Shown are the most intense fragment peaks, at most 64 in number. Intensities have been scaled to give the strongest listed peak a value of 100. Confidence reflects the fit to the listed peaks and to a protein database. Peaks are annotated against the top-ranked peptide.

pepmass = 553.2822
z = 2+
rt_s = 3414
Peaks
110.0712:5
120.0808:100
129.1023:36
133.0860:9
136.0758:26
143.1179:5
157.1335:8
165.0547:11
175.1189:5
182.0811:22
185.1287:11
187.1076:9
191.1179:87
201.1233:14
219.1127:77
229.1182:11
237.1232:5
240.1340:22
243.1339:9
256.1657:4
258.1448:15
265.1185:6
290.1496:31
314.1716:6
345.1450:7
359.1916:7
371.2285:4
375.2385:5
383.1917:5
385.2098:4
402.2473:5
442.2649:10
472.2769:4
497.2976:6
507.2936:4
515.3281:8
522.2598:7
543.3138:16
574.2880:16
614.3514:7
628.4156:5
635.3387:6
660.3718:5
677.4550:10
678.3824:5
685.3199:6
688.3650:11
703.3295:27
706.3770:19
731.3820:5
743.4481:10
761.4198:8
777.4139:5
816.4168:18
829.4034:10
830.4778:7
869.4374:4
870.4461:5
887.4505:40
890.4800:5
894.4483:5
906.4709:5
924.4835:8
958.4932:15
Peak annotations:
y1 182.0811
y2 345.1450
y4 574.2880
y5 703.3295
y6 816.4168
y7 887.4505
y8 958.4932
b2 219.1127
b3 290.1496
b6 660.3718
b7 761.4198
b8 924.4835
y5-H2O 685.3199
y7-H2O 869.4374
b8-H2O 906.4709
a2 191.1179
int(AL-CO) 157.1335
int(AL) 185.1287
int(TY-CO) 237.1232
int(EK-H2O) 240.1340
int(LE) 243.1339
int(AAL) 256.1657
int(EK) 258.1448
int(TY) 265.1185
int(ALE) 314.1716
int(EKT) 359.1916
int(LEK) 371.2285
int(AALE) 385.2098
int(ALEK) 442.2649
int(LEKT) 472.2769
int(EKTY) 522.2598
immonium F 120.0808
immonium Y 136.0758
Candidate: FAALEKTYY
ID confidence: high
Modified residues: none
Theoretical neutral mass: 1104.5492 Da
Explained intensity: 70%
Bonds covered: 8 of 8
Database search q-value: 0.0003
Protein match: CWF19-like protein 1 (CWF19L1, Q69YN2)
Neutral mass: 1104.550 Da
Residues whose order the peaks leave open: none

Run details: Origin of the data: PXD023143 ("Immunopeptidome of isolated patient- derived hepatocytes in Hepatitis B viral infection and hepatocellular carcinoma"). The sample originates from Homo sapiens. Sample details: extract: HLA-I bound peptides (immunoprecipitation). The peptides went into the measurement without being digested by a protease. The mass spectrometer used was Orbitrap Fusion Lumos, with HCD as the fragmentation method.